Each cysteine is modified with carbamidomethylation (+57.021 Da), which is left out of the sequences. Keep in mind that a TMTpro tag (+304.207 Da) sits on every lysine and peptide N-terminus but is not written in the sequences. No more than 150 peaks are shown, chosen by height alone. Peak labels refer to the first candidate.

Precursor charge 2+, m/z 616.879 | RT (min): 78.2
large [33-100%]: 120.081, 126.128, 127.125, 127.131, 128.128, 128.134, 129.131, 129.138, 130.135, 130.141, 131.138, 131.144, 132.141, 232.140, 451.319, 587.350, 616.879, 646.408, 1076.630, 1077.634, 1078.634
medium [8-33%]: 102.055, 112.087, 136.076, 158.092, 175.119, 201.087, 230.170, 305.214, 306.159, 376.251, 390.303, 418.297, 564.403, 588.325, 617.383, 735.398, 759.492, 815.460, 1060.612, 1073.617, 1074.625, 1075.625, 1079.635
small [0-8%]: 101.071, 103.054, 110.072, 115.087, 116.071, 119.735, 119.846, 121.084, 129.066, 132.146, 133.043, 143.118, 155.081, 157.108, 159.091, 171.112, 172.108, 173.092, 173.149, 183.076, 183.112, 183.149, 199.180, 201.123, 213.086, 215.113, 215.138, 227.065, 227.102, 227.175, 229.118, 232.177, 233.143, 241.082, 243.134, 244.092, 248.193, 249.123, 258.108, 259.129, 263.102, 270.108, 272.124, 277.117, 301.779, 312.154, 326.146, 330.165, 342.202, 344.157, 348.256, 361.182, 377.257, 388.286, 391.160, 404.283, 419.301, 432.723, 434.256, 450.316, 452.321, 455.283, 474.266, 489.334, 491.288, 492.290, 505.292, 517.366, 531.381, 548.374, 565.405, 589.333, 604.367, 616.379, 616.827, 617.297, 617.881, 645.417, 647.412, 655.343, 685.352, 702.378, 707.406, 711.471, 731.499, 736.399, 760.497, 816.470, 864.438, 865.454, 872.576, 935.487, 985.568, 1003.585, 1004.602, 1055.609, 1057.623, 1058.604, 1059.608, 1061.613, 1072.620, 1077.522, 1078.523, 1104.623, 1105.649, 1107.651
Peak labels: 175.119 y1, 232.140 y2, 361.182 y3, 474.266 y4, 587.350 y5, 702.378 y6, 815.460 y7, 418.297 b1, 531.381 b2, 646.408 b3, 759.492 b4, 872.576 b5, 157.108 y1-H2O, 158.092 y1-NH3, 215.113 y2-NH3, 344.157 y3-NH3, 685.352 y6-NH3, 390.303 a1, 731.499 a4, 616.879 parent^2, 342.202 int IDL, 455.283 int IDLI, 102.055 immonium E, 112.087 immonium R-NH3, 305.214 cleaved tag, 126.128 reporter ion, 127.125 reporter ion, 127.131 reporter ion, 128.128 reporter ion, 128.134 reporter ion, 129.131 reporter ion, 129.138 reporter ion, 130.135 reporter ion, 130.141 reporter ion, 131.138 reporter ion, 131.144 reporter ion, 132.141 reporter ion, 132.146 reporter ion, 233.143 y2 13C, 419.301 b1 13C, 617.383 parent^2 13C, 617.881 parent^2 13C2, 647.412 b3 13C, 760.497 b4 13C, 816.470 y7 13C
Candidates, best first:
1. IIDLIEGR (prob. 0.99)
Elemental formula: C49[13C]7H98N12[15N]2O16; Calculated mass: 1231.7461 Da; Share of listed intensity explained: 64%; Bonds covered: 7 of 7; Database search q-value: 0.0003; Observed mass: 1231.743 Da
Likely also present: APDFEAEAVFDQEFIK (4+), giving 451.319 y1, 564.403 y2, 588.325 b3, 711.471 y3, 735.398 b4, 864.438 b5

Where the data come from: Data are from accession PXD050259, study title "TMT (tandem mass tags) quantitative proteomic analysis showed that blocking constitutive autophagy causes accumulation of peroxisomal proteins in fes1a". Sample species: Arabidopsis thaliana. Sample details: material: seedlings; medium: MS solid medium. Protein cleavage by trypsin. Spectra were acquired by HCD fragmentation; the instrument was Q Exactive HF.